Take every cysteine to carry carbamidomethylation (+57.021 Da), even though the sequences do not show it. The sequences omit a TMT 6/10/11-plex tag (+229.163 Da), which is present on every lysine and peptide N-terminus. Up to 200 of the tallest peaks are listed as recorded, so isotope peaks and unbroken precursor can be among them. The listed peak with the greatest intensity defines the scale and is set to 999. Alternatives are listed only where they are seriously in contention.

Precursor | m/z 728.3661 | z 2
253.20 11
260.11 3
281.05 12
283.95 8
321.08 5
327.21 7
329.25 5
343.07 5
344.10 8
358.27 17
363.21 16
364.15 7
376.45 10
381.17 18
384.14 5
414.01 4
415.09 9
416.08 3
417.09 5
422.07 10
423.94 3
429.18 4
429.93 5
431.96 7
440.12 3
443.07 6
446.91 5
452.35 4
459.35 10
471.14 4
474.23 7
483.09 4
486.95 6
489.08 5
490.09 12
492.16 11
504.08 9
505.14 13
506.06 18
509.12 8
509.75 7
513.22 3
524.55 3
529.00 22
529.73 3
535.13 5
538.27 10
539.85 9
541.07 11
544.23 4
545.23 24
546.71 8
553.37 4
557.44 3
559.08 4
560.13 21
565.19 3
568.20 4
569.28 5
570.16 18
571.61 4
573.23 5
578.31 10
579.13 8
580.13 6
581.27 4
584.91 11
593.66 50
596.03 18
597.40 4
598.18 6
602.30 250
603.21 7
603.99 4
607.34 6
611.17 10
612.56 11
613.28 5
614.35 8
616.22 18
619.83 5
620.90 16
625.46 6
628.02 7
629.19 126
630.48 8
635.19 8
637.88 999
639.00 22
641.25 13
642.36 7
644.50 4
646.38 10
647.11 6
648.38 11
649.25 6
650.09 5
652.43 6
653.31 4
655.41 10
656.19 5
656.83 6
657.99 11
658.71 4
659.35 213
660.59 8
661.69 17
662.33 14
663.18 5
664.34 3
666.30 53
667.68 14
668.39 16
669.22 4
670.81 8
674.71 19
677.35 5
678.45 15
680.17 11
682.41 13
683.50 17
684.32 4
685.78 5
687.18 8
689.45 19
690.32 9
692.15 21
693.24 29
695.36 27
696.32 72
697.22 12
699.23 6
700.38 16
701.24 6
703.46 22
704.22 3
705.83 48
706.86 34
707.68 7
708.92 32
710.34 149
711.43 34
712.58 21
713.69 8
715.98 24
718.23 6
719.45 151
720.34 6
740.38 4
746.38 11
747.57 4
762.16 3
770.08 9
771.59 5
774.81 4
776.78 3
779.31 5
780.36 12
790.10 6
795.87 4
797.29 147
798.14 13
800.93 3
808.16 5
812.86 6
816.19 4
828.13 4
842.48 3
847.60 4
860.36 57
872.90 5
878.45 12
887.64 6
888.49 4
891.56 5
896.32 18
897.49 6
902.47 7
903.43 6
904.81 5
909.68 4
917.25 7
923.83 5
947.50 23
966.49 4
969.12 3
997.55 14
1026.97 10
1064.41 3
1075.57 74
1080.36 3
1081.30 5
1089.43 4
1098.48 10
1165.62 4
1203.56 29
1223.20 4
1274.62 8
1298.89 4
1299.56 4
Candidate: QTTVSNSQQAY, confident
PTMs: only the fixed ones
Chemical formula: C58[13C]4H99N16[15N]O23
Calculated monoisotopic mass: 1454.7204 Da
Share of listed intensity explained: 23%
Bonds covered: 6 of 10
Protein match: 14-3-3 protein beta/alpha (Ywhab, P35213)
Organism: Rattus norvegicus
Specificity: one end was not made by the enzyme
Stretches of unproven order: Q1-V4, A10-Y11
Peaks accounted for:
b4: 659.35
y6-H2O: 692.15
y6-NH3: 693.24
y6: 710.34
y6+i: 711.43
precursor-H2O^2: 719.45
y7: 797.29
y7+i: 798.14
b6: 860.36
b7: 947.50
b8: 1075.57
b9: 1203.56

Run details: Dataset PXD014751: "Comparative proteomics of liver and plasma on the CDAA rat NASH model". This one is from Rattus norvegicus. Experimental condition: strain: Han Wistar (RjHan:WI); time: 12 weeks on diet; diet: CDAA and CSAA animals mixed in one TMT plex. The peptides result from digestion with trypsin. MS2 spectra: CID, acquired on Orbitrap Fusion Lumos. Fragments were measured at unit resolution, so match them within 0.5 m/z.